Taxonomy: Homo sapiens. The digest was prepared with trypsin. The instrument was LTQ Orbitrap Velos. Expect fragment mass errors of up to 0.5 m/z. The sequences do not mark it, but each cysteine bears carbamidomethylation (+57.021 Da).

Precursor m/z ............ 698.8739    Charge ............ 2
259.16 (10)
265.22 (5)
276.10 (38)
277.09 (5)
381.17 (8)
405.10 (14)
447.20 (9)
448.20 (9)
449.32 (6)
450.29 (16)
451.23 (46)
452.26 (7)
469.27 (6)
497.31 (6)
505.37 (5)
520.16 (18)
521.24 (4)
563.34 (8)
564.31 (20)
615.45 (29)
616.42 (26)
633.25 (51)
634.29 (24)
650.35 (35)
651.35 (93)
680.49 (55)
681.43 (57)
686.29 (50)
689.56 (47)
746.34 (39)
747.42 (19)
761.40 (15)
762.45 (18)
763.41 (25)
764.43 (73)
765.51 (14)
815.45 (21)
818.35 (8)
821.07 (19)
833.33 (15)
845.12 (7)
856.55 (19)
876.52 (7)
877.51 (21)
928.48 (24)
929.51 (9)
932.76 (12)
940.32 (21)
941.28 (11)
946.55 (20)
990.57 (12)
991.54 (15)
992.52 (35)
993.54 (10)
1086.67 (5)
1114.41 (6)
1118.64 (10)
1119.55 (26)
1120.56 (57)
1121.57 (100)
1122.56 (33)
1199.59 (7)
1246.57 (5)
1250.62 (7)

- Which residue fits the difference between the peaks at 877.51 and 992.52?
  Spacing 115.01 -> aspartate (D), residue mass 115.03.

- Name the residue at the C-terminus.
  Lysine, written K.

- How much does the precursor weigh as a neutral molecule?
  It comes to 1395.733 Da, via (m/z − 1.00728) × 2.

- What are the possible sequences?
  FQEDIISIWNK[Label:2H(4)], very high

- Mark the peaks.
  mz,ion
259.16,b2-NH3
265.22,y2
276.10,b2
405.10,b3
451.23,y3
452.26,y3+i
520.16,b4
521.24,b4+i
564.31,y4
633.25,b5
651.35,y5
689.56,precursor-H2O^2
746.34,b6
764.43,y6
765.51,y6+i
815.45,b7-H2O
833.33,b7
877.51,y7
928.48,b8-H2O
929.51,b8-H2O+i
946.55,b8
992.52,y8
993.54,y8+i
1114.41,b9-H2O
1121.57,y9
1122.56,y9+i
1246.57,b10

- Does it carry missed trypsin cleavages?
  Zero missed sites.

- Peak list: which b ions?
  b2, b3, b4, b5, b6, b7, b8 and b10.

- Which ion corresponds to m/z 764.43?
  m/z 764.43 is assigned as y6, that is, the last 6 residues (ISIWNK), charge 1+.

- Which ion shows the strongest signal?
  mz=1121.57; ion=y9; description=the last 9 residues (EDIISIWNK), charge 1+